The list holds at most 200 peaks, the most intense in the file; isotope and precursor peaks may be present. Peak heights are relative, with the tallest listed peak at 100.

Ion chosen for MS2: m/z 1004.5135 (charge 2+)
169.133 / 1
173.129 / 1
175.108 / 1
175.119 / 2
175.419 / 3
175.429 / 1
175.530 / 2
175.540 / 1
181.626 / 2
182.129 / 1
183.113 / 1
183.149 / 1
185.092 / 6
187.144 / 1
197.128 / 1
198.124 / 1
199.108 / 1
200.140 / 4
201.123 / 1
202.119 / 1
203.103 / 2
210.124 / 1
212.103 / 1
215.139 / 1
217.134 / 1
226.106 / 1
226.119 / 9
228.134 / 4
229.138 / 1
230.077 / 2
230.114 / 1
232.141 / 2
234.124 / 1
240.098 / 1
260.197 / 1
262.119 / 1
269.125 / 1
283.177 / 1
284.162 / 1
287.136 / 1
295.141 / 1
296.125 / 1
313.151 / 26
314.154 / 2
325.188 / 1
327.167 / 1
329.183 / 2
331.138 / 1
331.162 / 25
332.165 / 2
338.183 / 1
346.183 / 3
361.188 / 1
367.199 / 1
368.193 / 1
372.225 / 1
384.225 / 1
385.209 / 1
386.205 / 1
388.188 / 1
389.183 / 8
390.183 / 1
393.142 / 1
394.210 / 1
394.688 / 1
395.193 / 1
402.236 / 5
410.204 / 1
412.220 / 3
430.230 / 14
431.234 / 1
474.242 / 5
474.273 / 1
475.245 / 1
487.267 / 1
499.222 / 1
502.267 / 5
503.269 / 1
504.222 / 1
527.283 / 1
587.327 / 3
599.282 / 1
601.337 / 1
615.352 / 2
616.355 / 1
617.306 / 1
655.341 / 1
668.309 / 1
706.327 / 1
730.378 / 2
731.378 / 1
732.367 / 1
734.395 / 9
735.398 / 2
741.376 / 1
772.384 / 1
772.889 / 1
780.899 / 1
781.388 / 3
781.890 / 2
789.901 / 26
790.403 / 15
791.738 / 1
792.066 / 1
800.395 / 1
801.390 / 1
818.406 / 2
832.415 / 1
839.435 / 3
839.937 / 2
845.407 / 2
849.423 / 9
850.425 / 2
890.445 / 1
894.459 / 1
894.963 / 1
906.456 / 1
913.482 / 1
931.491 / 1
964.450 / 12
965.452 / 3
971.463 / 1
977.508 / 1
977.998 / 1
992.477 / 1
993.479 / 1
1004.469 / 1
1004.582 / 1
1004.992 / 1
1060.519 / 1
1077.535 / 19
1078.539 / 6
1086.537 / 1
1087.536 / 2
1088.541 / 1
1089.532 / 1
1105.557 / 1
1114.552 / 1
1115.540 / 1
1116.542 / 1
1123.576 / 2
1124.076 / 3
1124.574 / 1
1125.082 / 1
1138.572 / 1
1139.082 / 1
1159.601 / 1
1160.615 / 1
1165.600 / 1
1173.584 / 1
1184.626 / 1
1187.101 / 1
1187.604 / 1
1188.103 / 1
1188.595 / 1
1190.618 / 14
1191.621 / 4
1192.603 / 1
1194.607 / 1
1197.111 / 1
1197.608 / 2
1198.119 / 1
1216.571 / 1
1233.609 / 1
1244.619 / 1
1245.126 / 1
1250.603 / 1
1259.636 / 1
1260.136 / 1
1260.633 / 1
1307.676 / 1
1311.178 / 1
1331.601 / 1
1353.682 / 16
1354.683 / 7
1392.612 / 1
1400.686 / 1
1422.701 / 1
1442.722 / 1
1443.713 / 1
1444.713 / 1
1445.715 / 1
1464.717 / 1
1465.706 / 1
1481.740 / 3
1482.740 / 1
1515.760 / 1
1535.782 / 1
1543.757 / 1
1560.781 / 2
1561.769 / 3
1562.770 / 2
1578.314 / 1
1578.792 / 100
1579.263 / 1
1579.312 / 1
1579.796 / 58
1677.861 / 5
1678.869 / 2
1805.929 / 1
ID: TTQVPQYILDDFIQNGR
ID confidence: firm, 99%
PTMs: none
Mass error: +3.1 ppm
Bond coverage: 15 of 16
Precursor neutral mass: 2007.012 Da
Order not fixed by the main ion series: none
Annotation:
169.133 → int VP-CO
175.108 → a2+
175.119 → y1+
185.092 → b2-H2O+
197.128 → int VP
198.124 → int PQ-CO
200.140 → int QV-CO
202.119 → int TQ-CO
203.103 → b2+
212.103 → int TQ-H2O
226.119 → int PQ
228.134 → int QV
229.138 → int QV isotope
230.114 → int TQ
232.141 → y2+
313.151 → b3-H2O+
314.154 → b3-H2O+ isotope
325.188 → int QVP
329.183 → int TQV
331.162 → b3+
332.165 → b3+ isotope
346.183 → y3+
389.183 → int PQY
390.183 → int PQY isotope
402.236 → a4+
412.220 → b4-H2O+
430.230 → b4+
431.234 → b4+ isotope
474.242 → y4+
475.245 → y4+ isotope
502.267 → int PQYI
503.269 → int PQYI isotope
527.283 → b5+
587.327 → y5+
615.352 → int PQYIL
616.355 → int PQYIL isotope
655.341 → b6+
730.378 → int PQYILD
731.378 → int PQYILD isotope
732.367 → y12-H2O++
734.395 → y6+
735.398 → y6+ isotope
741.376 → y12++
780.899 → y13-H2O++
781.388 → y13-NH3++
781.890 → y13-NH3++ isotope
789.901 → y13++
790.403 → y13++ isotope
800.395 → b7-H2O+
818.406 → b7+
839.435 → y14++
839.937 → y14++ isotope
849.423 → y7+
850.425 → y7+ isotope
894.459 → y15-H2O++
894.963 → y15-H2O++ isotope
913.482 → b8-H2O+
931.491 → b8+
964.450 → y8+
965.452 → y8+ isotope
1077.535 → y9+
1078.539 → y9+ isotope
1159.601 → b10+
1173.584 → y10-NH3+
1190.618 → y10+
1191.621 → y10+ isotope
1353.682 → y11+
1354.683 → y11+ isotope
1464.717 → y12-NH3+
1481.740 → y12+
1482.740 → y12+ isotope
1560.781 → y13-H2O+
1561.769 → y13-NH3+
1562.770 → y13-NH3+ isotope
1578.792 → y13+
1579.796 → y13+ isotope
1677.861 → y14+
1678.869 → y14+ isotope
1805.929 → y15+

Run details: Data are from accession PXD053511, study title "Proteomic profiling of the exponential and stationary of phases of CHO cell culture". The sample material stems from Cricetulus griseus. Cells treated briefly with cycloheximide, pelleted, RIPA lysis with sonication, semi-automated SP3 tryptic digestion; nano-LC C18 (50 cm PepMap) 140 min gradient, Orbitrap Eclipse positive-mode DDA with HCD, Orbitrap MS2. Experimental condition: strain: CHO-K1GS (non-antibody producing); material: cell pellet; medium: CD FortiCHO with 4 mM L-glutamine; treatment: cycloheximide before harvest; dose: 100 µg/ml for 5 min; time: 96 h (exponential phase). The enzyme used for digestion was trypsin. Spectra were recorded on Orbitrap Eclipse using HCD fragmentation.